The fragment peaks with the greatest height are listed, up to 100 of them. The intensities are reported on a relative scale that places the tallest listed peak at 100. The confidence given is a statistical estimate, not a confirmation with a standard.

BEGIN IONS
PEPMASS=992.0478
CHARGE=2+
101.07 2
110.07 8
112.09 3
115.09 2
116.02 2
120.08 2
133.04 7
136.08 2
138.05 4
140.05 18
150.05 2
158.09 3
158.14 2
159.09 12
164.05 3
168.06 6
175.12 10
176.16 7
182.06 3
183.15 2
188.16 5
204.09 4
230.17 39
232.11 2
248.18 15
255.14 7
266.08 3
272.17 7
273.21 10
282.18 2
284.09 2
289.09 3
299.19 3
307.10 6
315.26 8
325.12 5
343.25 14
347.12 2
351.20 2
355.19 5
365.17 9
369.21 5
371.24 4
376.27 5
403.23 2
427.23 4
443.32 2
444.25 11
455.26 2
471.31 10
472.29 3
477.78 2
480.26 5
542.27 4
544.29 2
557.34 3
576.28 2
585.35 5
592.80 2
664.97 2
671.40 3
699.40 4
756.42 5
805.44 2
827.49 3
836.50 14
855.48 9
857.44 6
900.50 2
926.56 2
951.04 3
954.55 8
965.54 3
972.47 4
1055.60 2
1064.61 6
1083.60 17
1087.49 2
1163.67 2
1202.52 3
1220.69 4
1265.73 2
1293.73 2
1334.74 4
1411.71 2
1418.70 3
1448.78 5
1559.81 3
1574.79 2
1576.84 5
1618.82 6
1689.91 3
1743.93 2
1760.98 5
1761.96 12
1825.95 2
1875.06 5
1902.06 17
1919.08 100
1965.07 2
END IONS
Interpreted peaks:
y1: 175.12
y2: 272.17
y3: 371.24
y4: 472.29
y8: 900.50
b1: 343.25
b2: 471.31
b3: 585.35
b4: 699.40
b5: 756.42
b6: 855.48
b7: 954.55
b8: 1083.60
b10: 1293.73
y1-17: 158.09
y2-17: 255.14
y4-17: 455.26
y8-64: 836.50
y9-64: 965.54
y10-64: 1064.61
y11-64: 1163.67
y12-64: 1220.69
y13-64: 1334.74
y14-64: 1448.78
y15-64: 1576.84
a1: 315.26
a2: 443.32
a4: 671.40
a6: 827.49
a7: 926.56
a8: 1055.60
a10: 1265.73
int(PIA): 282.18
imm(Q): 101.07
imm(R-17): 112.09
cleaved tag: 230.17
Likeliest peptide: (tmt)-LQNNGVVEPIAM(ox)TVPR (confident)
Formula: C83[13C]4H148N23[15N]O26S | Explained intensity: 37% | Protein: Coronin (NEMVEDRAFT_v1g206544, A7S473) | Precursor neutral mass: 1982.081 Da | Stretches of unproven order: P9-I10, A11-M12

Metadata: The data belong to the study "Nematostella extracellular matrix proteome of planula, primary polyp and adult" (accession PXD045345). Sample organism: Nematostella vectensis. Proteins were subjected to digestion with trypsin. Acquisition was done on Q Exactive.